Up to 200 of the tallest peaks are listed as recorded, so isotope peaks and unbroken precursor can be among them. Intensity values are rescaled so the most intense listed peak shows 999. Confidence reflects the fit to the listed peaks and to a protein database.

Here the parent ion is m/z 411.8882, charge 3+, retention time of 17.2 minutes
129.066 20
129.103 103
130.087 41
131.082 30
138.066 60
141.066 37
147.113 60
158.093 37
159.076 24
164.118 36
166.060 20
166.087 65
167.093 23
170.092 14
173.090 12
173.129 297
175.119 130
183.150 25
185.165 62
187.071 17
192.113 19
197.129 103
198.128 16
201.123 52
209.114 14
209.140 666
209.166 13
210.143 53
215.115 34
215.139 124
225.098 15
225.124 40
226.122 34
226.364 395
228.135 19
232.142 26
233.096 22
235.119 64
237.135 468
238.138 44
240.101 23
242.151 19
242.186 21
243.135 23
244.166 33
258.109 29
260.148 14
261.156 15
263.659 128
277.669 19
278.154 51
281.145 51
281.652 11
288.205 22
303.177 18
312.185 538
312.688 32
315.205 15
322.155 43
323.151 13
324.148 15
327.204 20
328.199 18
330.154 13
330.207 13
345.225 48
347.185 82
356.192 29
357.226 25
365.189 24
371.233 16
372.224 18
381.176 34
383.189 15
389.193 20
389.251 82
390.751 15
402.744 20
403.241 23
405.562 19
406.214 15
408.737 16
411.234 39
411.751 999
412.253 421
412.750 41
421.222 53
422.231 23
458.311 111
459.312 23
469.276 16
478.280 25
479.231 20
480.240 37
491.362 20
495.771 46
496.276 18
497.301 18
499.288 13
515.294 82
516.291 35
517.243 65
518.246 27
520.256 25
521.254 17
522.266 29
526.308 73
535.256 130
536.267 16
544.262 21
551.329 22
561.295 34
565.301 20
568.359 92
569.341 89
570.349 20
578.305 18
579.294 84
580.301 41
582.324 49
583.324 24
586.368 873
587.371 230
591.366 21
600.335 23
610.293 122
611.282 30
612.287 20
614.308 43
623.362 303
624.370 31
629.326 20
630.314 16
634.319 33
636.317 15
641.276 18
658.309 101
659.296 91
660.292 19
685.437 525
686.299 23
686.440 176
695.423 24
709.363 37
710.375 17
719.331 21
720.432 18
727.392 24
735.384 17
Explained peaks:
147.11	y1+
278.15	y2+
406.21	y3+
535.26	y4+
634.32	y5+
242.19	b2+
371.23	b3+
499.29	b4+
600.34	b5+
129.10	y1-H2O+
130.09	y1-NH3+
517.24	y4-H2O+
582.32	b5-H2O+
518.25	y4-H2O+ isotope
583.32	b5-H2O+ isotope
First choice: KLEQTVEQMK
Assignment confidence: good, 90%
Chemical formula: C52H92N14O18S
Calculated mass: 1232.6435 Da
Precursor mass error: -0.6 ppm
Matched intensity: 6%
Bond coverage: 8 of 9
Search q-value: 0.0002
Source protein: Calcium-binding and coiled-coil domain-containing protein 2 (CALCOCO2, Q13137)
Location: 281-290
Observed mass: 1232.643 Da
Likely interfering peptide: HVQLLGR, 2+, precursor 411.75. Ions: y1+ 175.12, y2+ 232.14, b2+ 237.14, y3+ 345.23, y4+ 458.31, b4+ 478.28, y5+ 586.37, y6+ 685.44

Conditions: Species of origin: Homo sapiens. Sample details: strain: MCF7; material: cells; extract: pan-14-3-3 immunoprecipitation. Proteins were proteolysed with trypsin. For these measurements the instrument was Orbitrap Exploris 480 and fragmentation was done by HCD.